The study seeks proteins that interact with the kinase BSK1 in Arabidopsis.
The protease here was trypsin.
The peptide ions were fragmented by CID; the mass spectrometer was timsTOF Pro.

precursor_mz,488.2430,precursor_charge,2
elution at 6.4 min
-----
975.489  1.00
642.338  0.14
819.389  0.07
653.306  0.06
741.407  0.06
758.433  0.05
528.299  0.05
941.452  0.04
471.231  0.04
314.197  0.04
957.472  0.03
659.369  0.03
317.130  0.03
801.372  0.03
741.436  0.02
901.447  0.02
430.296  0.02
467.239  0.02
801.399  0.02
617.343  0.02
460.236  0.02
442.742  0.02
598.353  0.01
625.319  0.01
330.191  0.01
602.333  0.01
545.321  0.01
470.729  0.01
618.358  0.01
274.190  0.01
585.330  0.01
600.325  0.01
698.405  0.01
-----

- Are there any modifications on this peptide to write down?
  Yes (carbamidomethylation on C2).

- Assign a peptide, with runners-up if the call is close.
  GC(+57.02)VNDVRR (prob. 99%)

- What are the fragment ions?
  975.489 (precursor), 642.338 (y5-NH3), 741.407 (y6-NH3), 758.433 (y6), 528.299 (y4-NH3), 314.197 (y2-NH3), 659.369 (y5), 317.130 (b3), 801.372 (b7), 901.447 (y7-NH3), 430.296 (y3), 330.191 (y5²⁺), 545.321 (y4)

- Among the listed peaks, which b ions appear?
  b3 and b7.

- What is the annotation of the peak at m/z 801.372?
  m/z 801.372 = b7; the first 7 residues (GCVNDVR), charge 1+.

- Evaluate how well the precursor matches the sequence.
  Error in ppm: -0.2 (calculated m/z 488.2431).